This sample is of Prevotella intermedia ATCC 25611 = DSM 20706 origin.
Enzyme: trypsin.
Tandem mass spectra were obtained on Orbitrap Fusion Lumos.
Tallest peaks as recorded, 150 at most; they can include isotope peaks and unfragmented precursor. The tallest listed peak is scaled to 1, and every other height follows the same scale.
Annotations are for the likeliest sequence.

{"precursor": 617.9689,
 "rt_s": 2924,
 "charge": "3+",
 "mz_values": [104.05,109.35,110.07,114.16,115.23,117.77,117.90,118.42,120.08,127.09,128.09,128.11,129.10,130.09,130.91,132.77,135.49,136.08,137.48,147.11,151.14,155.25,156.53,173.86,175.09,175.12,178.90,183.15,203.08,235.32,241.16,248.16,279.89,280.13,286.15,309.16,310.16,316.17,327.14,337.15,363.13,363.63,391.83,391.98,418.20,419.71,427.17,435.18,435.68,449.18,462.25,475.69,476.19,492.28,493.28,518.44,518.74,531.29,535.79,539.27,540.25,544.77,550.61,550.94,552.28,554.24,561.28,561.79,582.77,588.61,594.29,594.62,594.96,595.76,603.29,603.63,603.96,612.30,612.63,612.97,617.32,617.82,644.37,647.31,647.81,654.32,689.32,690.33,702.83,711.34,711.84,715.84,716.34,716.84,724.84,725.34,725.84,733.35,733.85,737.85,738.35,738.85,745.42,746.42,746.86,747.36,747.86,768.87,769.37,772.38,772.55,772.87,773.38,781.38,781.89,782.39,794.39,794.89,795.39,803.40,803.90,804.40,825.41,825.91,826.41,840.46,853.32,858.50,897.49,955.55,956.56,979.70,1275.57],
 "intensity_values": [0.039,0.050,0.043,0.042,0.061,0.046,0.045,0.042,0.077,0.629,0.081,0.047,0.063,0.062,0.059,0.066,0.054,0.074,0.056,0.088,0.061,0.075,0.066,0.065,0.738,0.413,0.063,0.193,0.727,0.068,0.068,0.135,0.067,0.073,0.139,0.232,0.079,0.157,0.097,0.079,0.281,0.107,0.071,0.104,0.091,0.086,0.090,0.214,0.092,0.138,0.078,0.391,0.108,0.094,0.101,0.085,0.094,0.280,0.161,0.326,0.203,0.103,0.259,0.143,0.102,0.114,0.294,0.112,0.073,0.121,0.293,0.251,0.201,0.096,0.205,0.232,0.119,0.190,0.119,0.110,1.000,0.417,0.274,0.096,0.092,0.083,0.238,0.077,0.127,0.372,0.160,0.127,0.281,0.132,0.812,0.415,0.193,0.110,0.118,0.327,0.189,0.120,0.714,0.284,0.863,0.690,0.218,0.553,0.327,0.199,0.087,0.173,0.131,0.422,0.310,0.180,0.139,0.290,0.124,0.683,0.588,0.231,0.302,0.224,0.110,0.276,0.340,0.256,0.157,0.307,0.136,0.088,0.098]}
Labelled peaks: [(175.12, "y1"), (418.20, "y3"), (531.29, "y4"), (644.37, "y5"), (745.42, "y6"), (858.50, "y7"), (955.55, "y8"), (733.35, "y13++"), (768.87, "y14++"), (825.41, "y15++"), (550.61, "y15+++"), (594.29, "y16+++"), (203.08, "b2"), (316.17, "b3"), (286.15, "y2-H2O"), (724.84, "y13-NH3++"), (175.09, "a2"), (612.30, "prec-NH3+++"), (104.05, "imm M"), (550.94, "y15+++ isotope"), (594.62, "y16+++ isotope"), (594.96, "y16+++ 2nd isotope"), (612.63, "prec-NH3+++ isotope"), (612.97, "prec-NH3+++ 2nd isotope"), (725.34, "y13-NH3++ isotope"), (725.84, "y13-NH3++ 2nd isotope"), (733.85, "y13++ isotope"), (746.42, "y6 isotope"), (769.37, "y14++ isotope"), (825.91, "y15++ isotope"), (826.41, "y15++ 2nd isotope"), (956.56, "y8 isotope")]
Best hit: AMIANADATPLTLLNER plus a calcium ion in place of two protons (+37.947 Da), site not determined
ID confidence: fairly confident, 90%
Measured neutral mass: 1850.885 Da